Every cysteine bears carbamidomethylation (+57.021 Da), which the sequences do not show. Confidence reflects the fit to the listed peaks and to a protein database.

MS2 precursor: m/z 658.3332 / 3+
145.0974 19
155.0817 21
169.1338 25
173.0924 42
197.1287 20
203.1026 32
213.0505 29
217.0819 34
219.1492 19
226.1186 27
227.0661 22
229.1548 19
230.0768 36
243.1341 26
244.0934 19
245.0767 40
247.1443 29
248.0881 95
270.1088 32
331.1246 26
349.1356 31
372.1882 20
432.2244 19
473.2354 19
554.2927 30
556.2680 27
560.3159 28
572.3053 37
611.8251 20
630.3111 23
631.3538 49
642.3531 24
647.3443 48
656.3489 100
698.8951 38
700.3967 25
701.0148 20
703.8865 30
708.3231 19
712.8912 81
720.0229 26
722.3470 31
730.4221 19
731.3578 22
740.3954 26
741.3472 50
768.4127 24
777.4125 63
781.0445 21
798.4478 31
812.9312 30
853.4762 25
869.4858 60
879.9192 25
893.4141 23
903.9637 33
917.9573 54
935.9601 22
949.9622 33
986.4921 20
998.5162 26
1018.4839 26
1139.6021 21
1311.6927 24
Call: GADKTVKGPDGLTALEATDN (confident, 99%)
PTMs: none
Formula: C82H137N23O33
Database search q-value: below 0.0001
Protein: Myotrophin (Mtpn, P62774)
Organism: Mus musculus
Residues the ladder does not order: G1-D3, G8-L12, T13-A14, D19-N20
Ion assignments:
- y2, 248.0881
- y3, 349.1356
- b3, 244.0934
- b4, 372.1882
- b5, 473.2354
- b6, 572.3053
- b7, 700.3967
- b12, 1139.6021
- b14, 1311.6927
- b14²⁺, 656.3489
- b15²⁺, 712.8912
- b16²⁺, 777.4125
- b17²⁺, 812.9312
- y2-H2O, 230.0768
- y3-H2O, 331.1246
- b6-H2O, 554.2927
- b8-NH3, 740.3954
- b13-H2O²⁺, 611.8251
- b14-H2O²⁺, 647.3443
- b15-H2O²⁺, 703.8865
- b16-H2O²⁺, 768.4127
- int TA-CO, 145.0974
- int GP, 155.0817
- int TA, 173.0924
- int TD, 217.0819
- int LE, 243.1341
- int GPD, 270.1088

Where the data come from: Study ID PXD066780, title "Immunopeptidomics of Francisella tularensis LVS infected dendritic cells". Keep in mind that nobody digested this sample with a protease before measuring it. The mass spectrometer used for acquisition was Q Exactive.